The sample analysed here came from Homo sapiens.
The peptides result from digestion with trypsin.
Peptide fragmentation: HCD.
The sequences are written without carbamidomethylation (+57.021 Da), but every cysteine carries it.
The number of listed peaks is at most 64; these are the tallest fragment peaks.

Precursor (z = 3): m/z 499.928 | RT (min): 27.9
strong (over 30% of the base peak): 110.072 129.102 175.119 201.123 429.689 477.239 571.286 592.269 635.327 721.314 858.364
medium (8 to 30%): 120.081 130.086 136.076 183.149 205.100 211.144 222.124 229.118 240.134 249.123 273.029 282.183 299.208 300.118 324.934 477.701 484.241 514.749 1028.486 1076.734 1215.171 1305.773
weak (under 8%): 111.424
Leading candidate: N(+0.98)LKLGIHEDSTNR (confidence 99%)
Monoisotopic mass: 1496.7583 Da
Intensity explained: 65%
Labelled peaks:
ion	m/z
y(1)+ +R	175.119
y(4)+ +STN	477.239
y(5)+ +D	592.269
y(6)+ +E	721.314
y(7)+ +H	858.364
y(7)++	429.689
y(9)+ +GI	1028.486
y(9)++	514.749
y(10)++ +L	571.286
y(11)++ +K	635.327
b(2)+ +N(+0.98)L	229.118
a(2)+	201.123
internal KLG	299.208
imm(H)	110.072